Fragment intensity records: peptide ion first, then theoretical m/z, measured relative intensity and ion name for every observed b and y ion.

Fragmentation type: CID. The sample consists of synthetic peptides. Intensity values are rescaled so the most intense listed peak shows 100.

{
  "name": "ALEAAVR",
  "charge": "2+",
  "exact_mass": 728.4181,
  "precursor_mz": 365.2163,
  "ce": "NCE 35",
  "mz": [175.119, 185.128, 273.156, 274.187, 314.171, 329.698, 345.224, 385.208, 416.262, 456.245, 545.304, 555.314],
  "RelativeIntensity": [3.4, 47.9, 6.9, 3.7, 12.5, 2.6, 10.0, 5.6, 25.4, 3.3, 100.0, 1.9],
  "label": ["y1", "b2", "y5(2+)", "y2", "b3", "y6(2+)", "y3", "b4", "y4", "b5", "y5", "b6"]
}

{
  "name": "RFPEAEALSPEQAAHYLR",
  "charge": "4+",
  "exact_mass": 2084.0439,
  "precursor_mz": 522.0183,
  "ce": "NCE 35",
  "mz": [175.119, 201.118, 226.137, 244.138, 265.640, 288.203, 294.666, 301.158, 304.177, 330.185, 362.189, 365.680, 365.703, 391.200, 401.198, 401.230, 428.895, 429.733, 451.266, 452.574, 457.740, 494.254, 495.588, 501.256, 530.272, 542.780, 545.602, 562.281, 586.296, 588.325, 594.632, 601.309, 614.304, 642.838, 643.655, 659.362, 678.333, 678.357, 713.852, 730.352, 730.399, 742.878, 749.370, 778.397, 801.389, 858.458, 899.431, 914.473, 987.501, 1001.505, 1084.553],
  "RelativeIntensity": [2.2, 8.1, 1.8, 2.8, 1.5, 1.2, 3.0, 8.2, 4.8, 2.1, 15.9, 31.5, 31.5, 20.3, 54.2, 54.2, 13.3, 6.6, 4.0, 16.2, 82.4, 29.9, 9.5, 66.6, 13.4, 88.1, 1.6, 1.2, 100.0, 7.7, 1.7, 18.3, 2.7, 43.1, 53.7, 3.2, 53.5, 53.5, 2.5, 22.9, 22.9, 10.0, 2.5, 1.4, 21.9, 1.8, 2.2, 4.3, 0.1, 1.6, 0.3],
  "label": ["y1", "b3(2+)", "y3(2+)", "y6(3+)", "b4(2+)", "y2", "y4(2+)", "b5(2+)", "b2", "y5(2+)", "y9(3+)", "b6(2+)", "y6(2+)", "y10(3+)", "b7(2+)", "b3", "y11(3+)", "y7(2+)", "y3", "y12(3+)", "b8(2+)", "y8(2+)", "y13(3+)", "b9(2+)", "b4", "y9(2+)", "b15(3+)", "y15(3+)", "y10(2+)", "y4", "y16(3+)", "b5", "b11(2+)", "y11(2+)", "y17(3+)", "y5", "b12(2+)", "y12(2+)", "b13(2+)", "b6", "y6", "y13(2+)", "b14(2+)", "y14(2+)", "b7", "y7", "b16(2+)", "b8", "y8", "b9", "y9"]
}

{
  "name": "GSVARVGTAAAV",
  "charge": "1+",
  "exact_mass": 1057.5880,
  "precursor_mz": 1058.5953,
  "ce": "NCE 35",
  "mz": [315.166, 432.245, 471.267, 489.267, 570.336, 588.335, 627.357, 728.405, 744.436, 799.442, 815.473, 870.479, 914.542, 941.516, 1001.574],
  "RelativeIntensity": [1.6, 1.1, 37.9, 1.1, 21.3, 8.8, 6.0, 9.3, 10.0, 28.9, 15.9, 40.8, 21.5, 100.0, 6.8],
  "label": ["b4", "y5", "b5", "y6", "b6", "y7", "b7", "b8", "y8", "b9", "y9", "b10", "y10", "b11", "y11"]
}

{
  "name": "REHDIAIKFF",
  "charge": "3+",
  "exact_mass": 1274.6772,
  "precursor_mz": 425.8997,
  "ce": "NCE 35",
  "mz": [166.086, 212.109, 221.128, 269.622, 277.670, 286.151, 313.155, 313.189, 326.164, 361.683, 369.731, 418.225, 423.210, 441.250, 482.272, 495.774, 538.237, 554.334, 555.806, 560.295, 625.371, 651.321, 722.358, 738.455, 835.442, 853.482, 963.537, 990.541],
  "RelativeIntensity": [9.8, 9.3, 0.5, 100.0, 1.3, 5.0, 21.8, 21.8, 63.3, 33.2, 7.4, 4.4, 0.2, 9.5, 5.5, 2.2, 55.7, 25.6, 23.2, 0.2, 65.3, 3.1, 3.3, 9.0, 6.7, 1.9, 0.2, 0.1],
  "label": ["y1", "b3(2+)", "y3(2+)", "b4(2+)", "y4(2+)", "b2", "y2", "y5(2+)", "b5(2+)", "b6(2+)", "y6(2+)", "b7(2+)", "b3", "y3", "b8(2+)", "y8(2+)", "b4", "y4", "b9(2+)", "y9(2+)", "y5", "b5", "b6", "y6", "b7", "y7", "b8", "y8"]
}

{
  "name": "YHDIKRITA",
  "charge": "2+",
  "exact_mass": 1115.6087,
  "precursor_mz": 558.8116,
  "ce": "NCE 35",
  "mz": [191.103, 265.124, 301.130, 304.187, 329.171, 407.222, 408.751, 416.156, 460.288, 463.764, 477.280, 514.288, 529.241, 588.383, 657.336, 701.467, 813.437, 816.494, 926.521, 1027.568],
  "RelativeIntensity": [1.5, 0.7, 61.8, 1.0, 0.3, 2.9, 1.3, 19.7, 13.0, 11.3, 44.9, 100.0, 14.4, 13.7, 3.3, 24.1, 1.5, 76.5, 0.7, 0.9],
  "label": ["y2", "b4(2+)", "b2", "y3", "b5(2+)", "b6(2+)", "y7(2+)", "b3", "y4", "b7(2+)", "y8(2+)", "b8(2+)", "b4", "y5", "b5", "y6", "b6", "y7", "b7", "b8"]
}

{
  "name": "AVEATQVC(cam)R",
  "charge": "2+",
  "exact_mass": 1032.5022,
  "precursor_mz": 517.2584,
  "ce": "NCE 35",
  "mz": [171.113, 175.119, 300.155, 332.166, 335.150, 367.684, 371.193, 432.206, 434.218, 472.240, 481.740, 562.277, 600.299, 663.324, 699.367, 734.361, 859.398, 863.404],
  "RelativeIntensity": [33.1, 8.5, 25.4, 5.0, 78.2, 0.7, 36.6, 76.6, 100.0, 38.0, 8.9, 64.8, 42.0, 87.3, 32.7, 68.5, 18.1, 74.8],
  "label": ["b2", "y1", "b3", "y5(2+)", "y2", "y6(2+)", "b4", "y7(2+)", "y3", "b5", "y8(2+)", "y4", "b6", "y5", "b7", "y6", "b8", "y7"]
}